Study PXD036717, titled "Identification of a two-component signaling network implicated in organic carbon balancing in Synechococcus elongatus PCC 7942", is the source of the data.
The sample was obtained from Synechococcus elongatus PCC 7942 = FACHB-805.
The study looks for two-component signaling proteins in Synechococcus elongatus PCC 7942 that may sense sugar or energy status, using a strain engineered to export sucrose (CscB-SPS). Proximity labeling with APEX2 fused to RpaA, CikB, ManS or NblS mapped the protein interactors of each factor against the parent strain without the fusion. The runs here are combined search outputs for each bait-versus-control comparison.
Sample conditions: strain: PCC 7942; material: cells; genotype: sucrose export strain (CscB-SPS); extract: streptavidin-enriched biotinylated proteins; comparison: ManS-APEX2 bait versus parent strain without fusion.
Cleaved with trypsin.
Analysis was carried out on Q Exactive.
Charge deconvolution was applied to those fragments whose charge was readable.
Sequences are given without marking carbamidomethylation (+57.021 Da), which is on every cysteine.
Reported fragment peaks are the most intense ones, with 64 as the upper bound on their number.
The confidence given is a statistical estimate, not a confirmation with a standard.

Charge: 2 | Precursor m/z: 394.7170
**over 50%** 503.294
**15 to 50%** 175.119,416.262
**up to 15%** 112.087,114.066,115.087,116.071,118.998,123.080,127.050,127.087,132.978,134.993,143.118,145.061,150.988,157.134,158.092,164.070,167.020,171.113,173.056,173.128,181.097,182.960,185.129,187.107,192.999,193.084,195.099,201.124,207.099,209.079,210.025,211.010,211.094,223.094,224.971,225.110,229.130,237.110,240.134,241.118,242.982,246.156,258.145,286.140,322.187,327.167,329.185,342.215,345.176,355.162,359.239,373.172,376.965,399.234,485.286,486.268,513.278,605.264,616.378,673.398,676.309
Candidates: {"N[Deamidated]GLSGIAR": 0.99}
Formula: C32H57N11O12
Backbone bonds with an ion: 7 of 7
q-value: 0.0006
Protein: phosphoglucomutase (alpha-D-glucose-1,6-bisphosphate-dependent) (Synpcc7942_0156, Q31RY1)
Taxon: Synechococcus elongatus
Measured neutral mass: 787.419 Da
Explained peaks: 175.119 y1, 246.156 y2, 359.239 y3, 416.262 y4, 503.294 y5, 616.378 y6, 673.398 y7, 173.056 b2, 286.140 b3, 373.172 b4, 158.092 y1-NH3, 229.130 y2-NH3, 342.215 y3-NH3, 399.234 y4-NH3, 485.286 y5-H2O, 486.268 y5-NH3, 355.162 b4-H2O, 145.061 a2, 258.145 a3, 345.176 a4, 143.118 internal GL-CO, 157.134 internal IA-CO, 171.113 internal GL, 173.128 internal LS-CO, 185.129 internal IA, 201.124 internal LS, 112.087 imm. R-NH3